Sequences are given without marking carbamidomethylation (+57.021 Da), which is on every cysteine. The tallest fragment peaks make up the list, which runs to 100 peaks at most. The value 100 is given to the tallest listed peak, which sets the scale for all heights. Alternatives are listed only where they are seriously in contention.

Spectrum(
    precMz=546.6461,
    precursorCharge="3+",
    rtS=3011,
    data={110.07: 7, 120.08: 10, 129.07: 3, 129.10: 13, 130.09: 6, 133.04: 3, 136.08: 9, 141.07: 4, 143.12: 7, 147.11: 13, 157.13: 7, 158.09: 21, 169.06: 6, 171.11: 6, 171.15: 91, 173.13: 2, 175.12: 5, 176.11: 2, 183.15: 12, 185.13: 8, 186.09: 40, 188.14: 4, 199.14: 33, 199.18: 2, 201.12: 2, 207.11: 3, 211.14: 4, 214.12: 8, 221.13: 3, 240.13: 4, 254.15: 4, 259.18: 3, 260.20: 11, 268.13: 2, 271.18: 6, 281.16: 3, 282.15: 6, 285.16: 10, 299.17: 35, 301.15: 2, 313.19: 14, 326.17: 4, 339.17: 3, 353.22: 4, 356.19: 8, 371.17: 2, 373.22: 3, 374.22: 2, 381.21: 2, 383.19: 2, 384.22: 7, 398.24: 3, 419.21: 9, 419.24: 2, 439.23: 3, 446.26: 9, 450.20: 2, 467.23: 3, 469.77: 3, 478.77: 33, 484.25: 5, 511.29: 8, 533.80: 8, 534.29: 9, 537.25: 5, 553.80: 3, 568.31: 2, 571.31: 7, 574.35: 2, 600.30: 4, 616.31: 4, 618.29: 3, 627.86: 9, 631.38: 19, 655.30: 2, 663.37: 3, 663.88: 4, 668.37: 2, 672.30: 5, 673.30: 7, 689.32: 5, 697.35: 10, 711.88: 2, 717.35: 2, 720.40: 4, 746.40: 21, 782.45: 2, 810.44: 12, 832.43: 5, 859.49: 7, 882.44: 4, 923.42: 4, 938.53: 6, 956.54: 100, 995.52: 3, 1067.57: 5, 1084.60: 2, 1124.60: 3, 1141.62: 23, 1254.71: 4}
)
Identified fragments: 147.11 y1 +K; 260.20 y2 +I; 446.26 y4 +GE; 574.35 y5 +K; 631.38 y6 +G; 746.40 y7 +D; 859.49 y8 +I; 956.54 y9 +P; 478.77 y9(2+); 1084.60 y10 +Q; 1141.62 y11 +G; 571.31 y11(2+); 1254.71 y12 +L; 627.86 y12(2+); 663.37 y13(2+) +A; 720.40 y14(2+) +N; 199.14 b2 +VV; 313.19 b3 +N; 384.22 b4 +A; 129.10 y1-H2O; 130.09 y1-NH3; 938.53 y9-H2O; 469.77 y9-H2O(2+); 1067.57 y10-NH3; 533.80 y10-H2O(2+); 534.29 y10-NH3(2+); 711.88 y14-NH3(2+); 171.15 a2; 143.12 internal-LG-CO; 157.13 internal-AL-CO; 158.09 internal-NA-CO; 171.11 internal-LG; 183.15 internal-PI-CO; 185.13 internal-AL; 186.09 internal-NA; 211.14 internal-PI; 214.12 internal-VN; 285.16 internal-VNA; 299.17 internal-NAL; 301.15 internal-DGK; 326.17 internal-PID; 356.19 internal-NALG; 383.19 internal-PIDG; 398.24 internal-VNAL; 511.29 internal-PIDGK; 568.31 internal-PIDGKG; 663.88 y13(2+) iso1
First choice: VVNALGQPIDGKGEIK
Est. probability: 99%
Alternative assignments: none in contention
Molecular formula: C72H124N20O23
Calculated mass: 1636.9148 Da
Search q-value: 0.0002
Observed mass: 1636.916 Da
Order taken from the database: G13-E14

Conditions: Proteins were cut into peptides with trypsin. The measurements used Orbitrap Exploris 480 as the mass spectrometer and HCD for fragmentation.